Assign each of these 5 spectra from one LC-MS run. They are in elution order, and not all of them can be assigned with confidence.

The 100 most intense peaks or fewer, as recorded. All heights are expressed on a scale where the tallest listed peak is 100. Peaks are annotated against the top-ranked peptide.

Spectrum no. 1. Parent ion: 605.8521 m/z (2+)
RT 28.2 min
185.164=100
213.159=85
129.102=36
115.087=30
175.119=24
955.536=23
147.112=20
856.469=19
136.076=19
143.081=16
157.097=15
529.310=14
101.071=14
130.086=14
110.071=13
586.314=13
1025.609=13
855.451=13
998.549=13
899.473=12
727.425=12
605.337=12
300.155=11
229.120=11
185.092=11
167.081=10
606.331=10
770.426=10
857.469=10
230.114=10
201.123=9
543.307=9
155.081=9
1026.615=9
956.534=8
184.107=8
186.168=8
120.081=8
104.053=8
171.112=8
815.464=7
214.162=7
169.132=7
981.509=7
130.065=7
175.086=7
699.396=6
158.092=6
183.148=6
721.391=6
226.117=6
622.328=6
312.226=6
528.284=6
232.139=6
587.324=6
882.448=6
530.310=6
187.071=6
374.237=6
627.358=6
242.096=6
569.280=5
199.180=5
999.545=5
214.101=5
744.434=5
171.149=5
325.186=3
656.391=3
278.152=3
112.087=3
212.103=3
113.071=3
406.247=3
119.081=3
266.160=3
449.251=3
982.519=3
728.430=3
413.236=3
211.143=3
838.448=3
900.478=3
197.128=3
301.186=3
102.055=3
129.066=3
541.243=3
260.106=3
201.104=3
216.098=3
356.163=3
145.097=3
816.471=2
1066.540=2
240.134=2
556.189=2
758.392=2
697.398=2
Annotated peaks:
147.112  y1
278.152  y2
449.251  y3
586.314  y4
699.396  y5
770.426  y6
899.473  y7
998.549  y8
213.159  b2
312.226  b3
129.102  y1-H2O
130.086  y1-NH3
569.280  y4-NH3
882.448  y7-NH3
981.509  y8-NH3
744.434  b7-H2O
185.164  a2
300.155  internal VEA
413.236  internal LVEA
102.055  imm(E)
104.053  imm(M)
110.071  imm(H)
186.168  a2 iso1
214.162  b2 iso1
900.478  y7 iso1
982.519  y8-NH3 iso1
999.545  y8 iso1
Leading candidate: VLVEAIHK[Carbamyl]MK
Probability: 85%
Could also be: none of these [15%]

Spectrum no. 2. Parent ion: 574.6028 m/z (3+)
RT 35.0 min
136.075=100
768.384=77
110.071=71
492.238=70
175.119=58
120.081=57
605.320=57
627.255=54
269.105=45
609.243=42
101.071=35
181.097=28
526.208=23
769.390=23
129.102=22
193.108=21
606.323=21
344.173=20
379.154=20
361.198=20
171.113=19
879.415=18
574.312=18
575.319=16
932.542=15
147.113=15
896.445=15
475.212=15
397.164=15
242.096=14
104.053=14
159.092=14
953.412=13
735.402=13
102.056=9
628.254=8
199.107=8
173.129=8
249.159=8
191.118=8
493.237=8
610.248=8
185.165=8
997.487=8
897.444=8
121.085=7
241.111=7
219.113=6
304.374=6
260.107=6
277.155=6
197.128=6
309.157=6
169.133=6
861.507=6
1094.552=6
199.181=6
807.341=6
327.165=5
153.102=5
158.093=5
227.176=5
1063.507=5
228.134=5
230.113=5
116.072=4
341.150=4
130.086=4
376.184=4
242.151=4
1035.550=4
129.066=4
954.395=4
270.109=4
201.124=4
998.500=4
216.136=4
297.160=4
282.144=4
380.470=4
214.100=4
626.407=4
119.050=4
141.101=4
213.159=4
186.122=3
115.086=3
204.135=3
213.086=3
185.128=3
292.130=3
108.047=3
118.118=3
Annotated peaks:
175.119  y1
361.198  y2
492.238  y3
605.320  y4
768.384  y5
896.445  y6
997.487  y7
1094.552  y8
269.105  b2
397.164  b3
526.208  b4
627.255  b5
953.412  b8
158.093  y1-NH3
344.173  y2-NH3
475.212  y3-NH3
376.184  y5-NH3²⁺
879.415  y6-NH3
379.154  b3-H2O
609.243  b5-H2O
807.341  b7-H2O
241.111  a2
171.113  internal TP-CO
181.097  internal TP-H2O
199.107  internal TP
230.113  internal TQ
249.159  internal YI-CO
260.107  internal MQ
277.155  internal YI
292.130  internal QY
309.157  internal PTQ-H2O
327.165  internal PTQ
101.071  imm(Q)
102.056  imm(E)
104.053  imm(M)
110.071  imm(H)
136.075  imm(Y)
159.092  imm(W)
270.109  b2 iso1
493.237  y3 iso1
606.323  y4 iso1
610.248  b5-H2O iso1
628.254  b5 iso1
769.390  y5 iso1
897.444  y6 iso1
Leading candidate: HMQETPTQYIMWR with an M+1 precursor
Probability: 99%
Could also be: n/a

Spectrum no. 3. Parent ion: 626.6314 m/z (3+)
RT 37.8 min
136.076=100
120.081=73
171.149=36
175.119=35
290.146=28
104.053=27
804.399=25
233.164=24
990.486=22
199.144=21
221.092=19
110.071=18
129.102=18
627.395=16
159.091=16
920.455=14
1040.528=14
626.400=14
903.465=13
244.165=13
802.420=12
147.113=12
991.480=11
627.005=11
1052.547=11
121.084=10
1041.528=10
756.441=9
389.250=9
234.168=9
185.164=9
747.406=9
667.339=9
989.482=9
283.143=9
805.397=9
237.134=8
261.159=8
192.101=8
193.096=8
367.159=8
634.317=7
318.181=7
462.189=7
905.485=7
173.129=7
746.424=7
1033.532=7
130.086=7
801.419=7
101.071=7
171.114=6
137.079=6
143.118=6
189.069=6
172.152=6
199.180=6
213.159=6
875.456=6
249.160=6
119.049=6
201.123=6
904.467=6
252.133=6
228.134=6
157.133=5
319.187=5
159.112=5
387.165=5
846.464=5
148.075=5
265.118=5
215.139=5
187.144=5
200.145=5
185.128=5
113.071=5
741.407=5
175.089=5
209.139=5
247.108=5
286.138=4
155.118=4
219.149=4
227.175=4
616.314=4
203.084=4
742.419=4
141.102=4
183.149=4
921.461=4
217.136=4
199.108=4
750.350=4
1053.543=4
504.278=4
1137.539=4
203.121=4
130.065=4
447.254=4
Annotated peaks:
175.119  y1
389.250  y3
504.278  y4
667.339  y5
804.399  y6
903.465  y7
1040.528  y8
221.092  b2
203.084  b2-H2O
193.096  a2
387.165  internal AEW
104.053  imm(M)
110.071  imm(H)
136.076  imm(Y)
159.091  imm(W)
137.079  imm(Y) iso1
805.397  y6 iso1
904.467  y7 iso1
1041.528  y8 iso1
Leading candidate: YGMAEWVHVHYDITR with an M+1 precursor
Probability: 99%
Could also be: n/a

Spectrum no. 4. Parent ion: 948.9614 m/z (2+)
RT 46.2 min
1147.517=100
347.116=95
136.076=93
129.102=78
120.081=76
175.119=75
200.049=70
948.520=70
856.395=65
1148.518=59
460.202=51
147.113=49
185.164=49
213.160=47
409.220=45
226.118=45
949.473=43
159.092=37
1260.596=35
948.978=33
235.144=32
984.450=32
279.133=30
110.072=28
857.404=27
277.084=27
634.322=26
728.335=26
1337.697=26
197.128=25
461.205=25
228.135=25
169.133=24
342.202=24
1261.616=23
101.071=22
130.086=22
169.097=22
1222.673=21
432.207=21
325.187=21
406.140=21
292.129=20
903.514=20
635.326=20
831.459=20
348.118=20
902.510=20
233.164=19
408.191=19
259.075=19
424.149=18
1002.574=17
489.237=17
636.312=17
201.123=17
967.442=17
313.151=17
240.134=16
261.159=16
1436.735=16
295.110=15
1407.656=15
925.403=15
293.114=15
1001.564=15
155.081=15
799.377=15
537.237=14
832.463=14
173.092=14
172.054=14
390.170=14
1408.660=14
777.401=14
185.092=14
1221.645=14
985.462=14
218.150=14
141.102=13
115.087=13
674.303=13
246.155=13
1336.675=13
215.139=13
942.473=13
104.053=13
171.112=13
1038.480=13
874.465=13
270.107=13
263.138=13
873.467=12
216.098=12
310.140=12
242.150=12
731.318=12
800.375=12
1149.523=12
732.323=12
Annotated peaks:
175.119  y1
246.155  y2
409.220  y3
728.335  y6
799.377  y7
856.395  y8
984.450  y9
1147.517  y10
1260.596  y11
1407.656  y12
213.160  b2
342.202  b3
489.237  b4
636.312  b5
185.164  a2
390.170  internal LEM[Oxidation]
408.191  internal M[Oxidation]FI
537.237  internal LEM[Oxidation]F
101.071  imm(Q)
104.053  imm(M)
120.081  imm(F)
136.076  imm(Y)
800.375  y7 iso1
857.404  y8 iso1
985.462  y9 iso1
1148.518  y10 iso1
1149.523  y10 iso2
1408.660  y12 iso1
Leading candidate: VLEM[Oxidation]FIYQGAGFDYAR with an M+1 precursor
Probability: 90%
Could also be: n/a

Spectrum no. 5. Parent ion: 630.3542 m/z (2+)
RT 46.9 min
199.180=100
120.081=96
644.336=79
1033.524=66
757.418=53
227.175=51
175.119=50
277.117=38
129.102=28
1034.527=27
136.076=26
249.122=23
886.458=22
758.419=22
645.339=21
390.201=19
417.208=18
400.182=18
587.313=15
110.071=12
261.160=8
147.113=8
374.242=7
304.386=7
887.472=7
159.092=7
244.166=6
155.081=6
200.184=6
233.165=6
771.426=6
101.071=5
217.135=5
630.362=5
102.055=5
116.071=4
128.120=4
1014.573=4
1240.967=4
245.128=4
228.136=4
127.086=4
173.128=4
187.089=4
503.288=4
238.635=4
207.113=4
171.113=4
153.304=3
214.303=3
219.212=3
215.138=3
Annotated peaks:
175.119  y1
417.208  y3
587.313  y5
644.336  y6
757.418  y7
886.458  y8
1033.524  y9
227.175  b2
374.242  b3
503.288  b4
400.182  y3-NH3
199.180  a2
171.113  internal LG
233.165  internal IF-CO
249.122  internal FE-CO
261.160  internal IF
277.117  internal FE
390.201  internal IFE
102.055  imm(E)
120.081  imm(F)
200.184  a2 iso1
645.339  y6 iso1
758.419  y7 iso1
1034.527  y9 iso1
Leading candidate: LIFELGGLP[Oxidation]ER
Probability: 50%
Could also be: LLFELGGLP[Oxidation]ER [25%]; none of these [25%]

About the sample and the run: Species of origin: Prorocentrum donghaiense. Metaproteomic comparison of field-collected cells of the bloom-forming marine dinoflagellate Prorocentrum donghaiense at non-bloom, mid-bloom and late-bloom stages, asking how high biomass growth is sustained under low CO2 and inorganic nutrients. The deposited runs appear to be high-pH fractions of peptide samples. Trypsin digestion, Strata-X C18 desalting, high-pH reversed-phase fractionation into 10 fractions, each analysed twice by nano-LC-MS/MS on a Q Exactive HF, data-dependent top-30 acquisition, label-free. Sample details: material: cells (field phytoplankton); setting: coastal sea, dinoflagellate bloom area; extract: tryptic peptides, high-pH reversed-phase fraction. The digesting enzyme was trypsin. These are HCD spectra acquired on Q Exactive HF.